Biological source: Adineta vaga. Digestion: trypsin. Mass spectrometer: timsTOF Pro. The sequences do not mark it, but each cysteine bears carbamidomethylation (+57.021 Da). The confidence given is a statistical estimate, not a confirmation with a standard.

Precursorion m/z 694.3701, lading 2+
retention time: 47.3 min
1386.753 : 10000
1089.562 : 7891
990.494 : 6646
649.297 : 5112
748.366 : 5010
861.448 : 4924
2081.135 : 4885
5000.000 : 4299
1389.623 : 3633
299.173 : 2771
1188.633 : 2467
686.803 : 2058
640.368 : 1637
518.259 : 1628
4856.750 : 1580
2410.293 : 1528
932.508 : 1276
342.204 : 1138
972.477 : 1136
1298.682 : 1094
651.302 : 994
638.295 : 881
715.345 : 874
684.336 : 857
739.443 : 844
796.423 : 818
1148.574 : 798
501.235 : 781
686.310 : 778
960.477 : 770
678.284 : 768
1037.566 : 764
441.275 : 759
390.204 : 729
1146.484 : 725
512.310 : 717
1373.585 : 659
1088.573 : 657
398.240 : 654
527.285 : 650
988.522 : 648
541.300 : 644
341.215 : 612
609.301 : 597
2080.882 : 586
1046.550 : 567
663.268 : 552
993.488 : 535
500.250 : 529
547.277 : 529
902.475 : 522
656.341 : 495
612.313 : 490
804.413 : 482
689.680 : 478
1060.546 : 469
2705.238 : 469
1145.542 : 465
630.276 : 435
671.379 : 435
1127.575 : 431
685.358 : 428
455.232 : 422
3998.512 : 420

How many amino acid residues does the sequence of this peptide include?
Its length is 12 residues.

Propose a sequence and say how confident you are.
{"AQVVELVMQNEK": "high"}

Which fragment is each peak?
b3 (299.173), VEL internal (342.204), y3 (390.204), b4 (398.240), VVEL internal (441.275), y4-H2O (500.250), y4-NH3 (501.235), y4 (518.259), b5 (527.285), b6 (640.368), y5 (649.297), prec-H2O++ (685.358), b7 (739.443), y6 (748.366), y7 (861.448), y8-H2O (972.477), y8 (990.494), y9 (1089.562), y10 (1188.633), y11-H2O (1298.682)